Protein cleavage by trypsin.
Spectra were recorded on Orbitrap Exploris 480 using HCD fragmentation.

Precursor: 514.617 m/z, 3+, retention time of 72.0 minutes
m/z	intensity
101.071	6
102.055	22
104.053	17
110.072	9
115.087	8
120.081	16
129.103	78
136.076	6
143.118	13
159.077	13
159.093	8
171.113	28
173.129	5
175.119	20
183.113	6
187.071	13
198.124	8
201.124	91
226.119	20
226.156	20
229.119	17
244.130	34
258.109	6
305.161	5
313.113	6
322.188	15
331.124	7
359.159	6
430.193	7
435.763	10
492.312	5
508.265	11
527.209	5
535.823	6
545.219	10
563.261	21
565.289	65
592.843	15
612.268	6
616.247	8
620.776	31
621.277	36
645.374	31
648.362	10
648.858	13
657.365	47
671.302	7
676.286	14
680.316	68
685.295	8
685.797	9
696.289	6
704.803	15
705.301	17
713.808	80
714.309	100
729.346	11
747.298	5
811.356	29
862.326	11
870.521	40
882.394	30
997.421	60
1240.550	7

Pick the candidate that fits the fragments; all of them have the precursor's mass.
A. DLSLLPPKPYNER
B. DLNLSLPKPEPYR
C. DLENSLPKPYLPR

C; DLENSLPKPYLPR. The number of matched b and y ions is 3 for A, 3 for B and 9 for C.

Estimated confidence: 99%
What each peak is:
| m/z | ion |
|---|---|
| 102.055 | imm E |
| 136.076 | imm Y |
| 175.119 | y1 |
| 201.124 | a2 |
| 229.119 | b2 |
| 313.113 | ENS-H2O internal |
| 331.124 | ENS internal |
| 435.763 | y7^2 |
| 492.312 | y8^2 |
| 535.823 | y9^2 |
| 592.843 | y10^2 |
| 645.374 | y5 |
| 648.362 | y11-H2O^2 |
| 648.858 | y11-NH3^2 |
| 657.365 | y11^2 |
| 870.521 | y7 |